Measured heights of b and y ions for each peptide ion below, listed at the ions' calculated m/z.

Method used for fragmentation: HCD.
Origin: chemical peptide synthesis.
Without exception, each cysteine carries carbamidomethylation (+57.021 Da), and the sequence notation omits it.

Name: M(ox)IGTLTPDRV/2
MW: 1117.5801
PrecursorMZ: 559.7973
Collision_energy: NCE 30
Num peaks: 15
118.086 4 y1
261.127 32 b2
318.148 12 b3
389.214 2 y3
419.196 9 b4
486.267 42 y4
501.258 2 b9++
532.280 2 b5
587.315 40 y5
633.328 1 b6
700.399 25 y6
801.446 20 y7
858.468 100 y8
971.552 6 y9
1001.508 1 b9

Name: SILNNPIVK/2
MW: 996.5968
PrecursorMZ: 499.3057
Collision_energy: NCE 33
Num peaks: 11
147.113 11 y1
201.123 39 b2
246.181 10 y2
314.207 2 b3
359.265 1 y3
399.248 2 y7++
456.318 38 y4
542.293 1 b5
570.361 17 y5
684.404 46 y6
797.488 100 y7

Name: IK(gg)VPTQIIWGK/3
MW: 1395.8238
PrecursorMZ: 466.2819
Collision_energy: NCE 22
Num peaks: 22
147.113 3 y1
204.134 11 y2
252.152 8 y4++
276.679 7 b4++
308.694 11 y5++
327.203 17 b5++
356.229 7 b2
372.724 6 y6++
390.214 41 y3
391.232 21 b6++
447.774 10 b7++
455.298 26 b3
471.774 5 y8++
503.298 87 y4
521.308 4 y9++
552.350 4 b4
616.382 100 y5
642.377 6 y10++
653.398 20 b5
744.440 29 y6
781.457 55 b6
894.541 9 b7

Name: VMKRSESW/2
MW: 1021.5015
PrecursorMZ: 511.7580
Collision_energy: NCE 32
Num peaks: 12
205.097 33 y1
231.116 8 b2
292.129 25 y2
396.704 15 y6++
409.713 4 b7++
462.224 55 y7++
515.312 7 b4
664.305 19 y5
731.387 30 b6
792.400 100 y6
818.419 27 b7
923.440 69 y7

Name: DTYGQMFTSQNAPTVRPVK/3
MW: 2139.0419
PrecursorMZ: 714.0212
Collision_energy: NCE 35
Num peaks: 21
147.113 100 y1
217.082 37 b2
246.181 9 y2
343.234 26 y3
380.145 9 b3
398.756 14 y7++
499.335 20 y4
555.325 9 y10++
565.225 6 b5
598.841 14 y11++
649.365 14 y12++
699.451 9 y6
722.899 20 y13++
788.419 17 y14++
796.504 97 y7
867.541 29 y8
880.959 14 y16++
981.584 26 y9
1109.643 9 y10
1196.675 17 y11
1297.722 9 y12

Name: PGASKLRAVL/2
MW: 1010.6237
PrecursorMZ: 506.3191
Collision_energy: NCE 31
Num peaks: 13
132.102 17 y1
155.081 43 b2
226.119 25 b3
313.151 11 b4
391.238 11 b8++
393.763 14 y7++
440.772 72 b9++
457.793 69 y9++
571.393 43 y5
699.488 23 y6
786.520 52 y7
857.557 38 y8
914.578 100 y9